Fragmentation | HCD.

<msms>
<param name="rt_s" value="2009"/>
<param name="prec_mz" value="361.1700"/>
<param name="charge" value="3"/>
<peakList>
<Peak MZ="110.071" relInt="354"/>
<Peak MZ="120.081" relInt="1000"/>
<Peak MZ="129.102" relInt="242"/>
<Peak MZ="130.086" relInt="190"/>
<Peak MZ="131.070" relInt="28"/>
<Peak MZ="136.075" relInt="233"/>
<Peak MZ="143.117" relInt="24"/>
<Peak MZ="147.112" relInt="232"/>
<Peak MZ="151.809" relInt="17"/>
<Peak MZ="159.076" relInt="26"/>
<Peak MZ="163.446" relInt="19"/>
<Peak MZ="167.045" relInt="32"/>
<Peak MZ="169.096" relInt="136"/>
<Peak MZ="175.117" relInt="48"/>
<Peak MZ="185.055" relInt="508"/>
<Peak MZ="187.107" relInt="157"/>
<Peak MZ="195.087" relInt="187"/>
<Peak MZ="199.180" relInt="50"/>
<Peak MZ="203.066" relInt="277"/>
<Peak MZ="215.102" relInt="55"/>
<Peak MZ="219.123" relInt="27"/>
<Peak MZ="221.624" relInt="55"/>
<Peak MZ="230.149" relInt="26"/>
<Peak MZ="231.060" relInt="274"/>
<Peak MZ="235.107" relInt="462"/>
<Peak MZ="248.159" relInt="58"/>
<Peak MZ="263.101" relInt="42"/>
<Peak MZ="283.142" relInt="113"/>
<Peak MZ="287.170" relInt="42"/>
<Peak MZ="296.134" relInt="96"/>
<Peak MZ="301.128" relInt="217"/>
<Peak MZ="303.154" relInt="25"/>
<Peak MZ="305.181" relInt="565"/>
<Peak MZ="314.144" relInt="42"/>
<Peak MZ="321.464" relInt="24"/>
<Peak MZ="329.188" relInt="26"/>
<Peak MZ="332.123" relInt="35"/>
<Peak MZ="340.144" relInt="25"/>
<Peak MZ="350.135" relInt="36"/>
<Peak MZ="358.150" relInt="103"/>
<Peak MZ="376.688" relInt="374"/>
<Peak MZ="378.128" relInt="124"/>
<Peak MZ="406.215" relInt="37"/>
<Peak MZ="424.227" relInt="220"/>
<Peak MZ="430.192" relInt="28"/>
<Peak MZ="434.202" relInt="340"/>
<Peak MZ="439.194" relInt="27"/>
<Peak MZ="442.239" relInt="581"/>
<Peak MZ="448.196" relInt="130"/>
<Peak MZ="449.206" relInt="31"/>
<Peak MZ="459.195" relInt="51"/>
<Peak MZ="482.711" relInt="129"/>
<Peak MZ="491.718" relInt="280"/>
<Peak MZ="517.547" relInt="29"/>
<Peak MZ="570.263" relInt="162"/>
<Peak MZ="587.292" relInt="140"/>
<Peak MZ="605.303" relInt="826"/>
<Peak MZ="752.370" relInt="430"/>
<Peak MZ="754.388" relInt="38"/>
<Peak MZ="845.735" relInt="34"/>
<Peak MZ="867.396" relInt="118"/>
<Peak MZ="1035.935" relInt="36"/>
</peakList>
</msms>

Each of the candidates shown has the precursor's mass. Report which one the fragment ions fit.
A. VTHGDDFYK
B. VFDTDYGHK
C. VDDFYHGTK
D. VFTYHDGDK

Answer: C (VDDFYHGTK). Matched b and y ions stand at 2 for A, 2 for B, 13 for C and 2 for D.

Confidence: 99%
Fragment matches:
110.071: imm. H
120.081: imm. F
129.102: y1-18
130.086: y1-17
136.075: imm. Y
147.112: y1
159.076: internal-GT
187.107: a2
195.087: internal-HG
203.066: internal-DD-28
215.102: b2
221.624: y4^2+
230.149: y2-18
231.060: internal-DD
235.107: internal-DF-28
248.159: y2
263.101: internal-DF
287.170: y3-18
296.134: internal-HGT
301.128: internal-YH
303.154: y5^2+
305.181: y3
358.150: internal-YHG
376.688: y6^2+
378.128: internal-DDF
424.227: y4-18
434.202: y7^2+
442.239: y4
448.196: internal-FYH
459.195: internal-YHGT
482.711: y8-18^2+
491.718: y8^2+
587.292: y5-18
605.303: y5
752.370: y6
867.396: y7